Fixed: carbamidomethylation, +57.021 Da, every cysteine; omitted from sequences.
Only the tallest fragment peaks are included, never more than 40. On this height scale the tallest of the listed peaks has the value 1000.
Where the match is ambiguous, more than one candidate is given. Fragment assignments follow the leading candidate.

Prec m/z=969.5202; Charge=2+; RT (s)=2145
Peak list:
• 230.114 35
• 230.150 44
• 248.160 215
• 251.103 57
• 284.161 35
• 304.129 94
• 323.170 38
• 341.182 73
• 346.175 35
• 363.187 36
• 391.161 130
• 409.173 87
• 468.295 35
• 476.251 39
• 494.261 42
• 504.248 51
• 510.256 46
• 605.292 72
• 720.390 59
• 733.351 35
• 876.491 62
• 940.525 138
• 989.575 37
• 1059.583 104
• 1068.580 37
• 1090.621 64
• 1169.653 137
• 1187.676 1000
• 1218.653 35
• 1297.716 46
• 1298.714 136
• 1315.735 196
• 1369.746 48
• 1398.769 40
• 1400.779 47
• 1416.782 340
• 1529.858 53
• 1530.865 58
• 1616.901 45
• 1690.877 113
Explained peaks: 248.160 = y2+ +TK, 363.187 = y3+ +D, 510.256 = y4+ +F, 720.390 = y6+ +PI, 876.491 = y7+ +R, 989.575 = y8+ +I, 1090.621 = y9+ +T, 1187.676 = y10+ +P, 1315.735 = y11+ +Q, 1416.782 = y12+ +T, 1529.858 = y13+ +L, 1616.901 = y14+ +S, 409.173 = b4+, 1218.653 = b11+, 1690.877 = b15+, 230.150 = y2-H2O+, 1297.716 = y11-H2O+, 1298.714 = y11-NH3+, 1398.769 = y12-H2O+, 304.129 = b3-H2O+, 391.161 = b4-H2O+, 504.248 = b5-H2O+, 605.292 = b6-H2O+, 733.351 = b7-H2O+, 230.114 = int TQ, 251.103 = int YS, 468.295 = int PTIR, 1530.865 = y13+ isotope
Match: GTYSLTQPTIRPIFDTK, probability 0.99
Mods: none
Formula: C88H140N22O27
Theoretical neutral mass: 1937.0258 Da
Precursor mass error: +0.0 ppm
Protein: 4Fe-4S ferredoxin, iron-sulfur binding domain protein (Fjoh_1635, A5FJF2)
Stretches of unproven order: G1-Y3, P12-I13, T16-K17

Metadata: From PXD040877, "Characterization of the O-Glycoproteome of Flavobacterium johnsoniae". Origin (species): Flavobacterium johnsoniae UW101. Sample details: strain: UW101; extract: SDS-PAGE gel bands, trypsin digest. The sample was digested using trypsin. Note that the instrument was Orbitrap Fusion Lumos.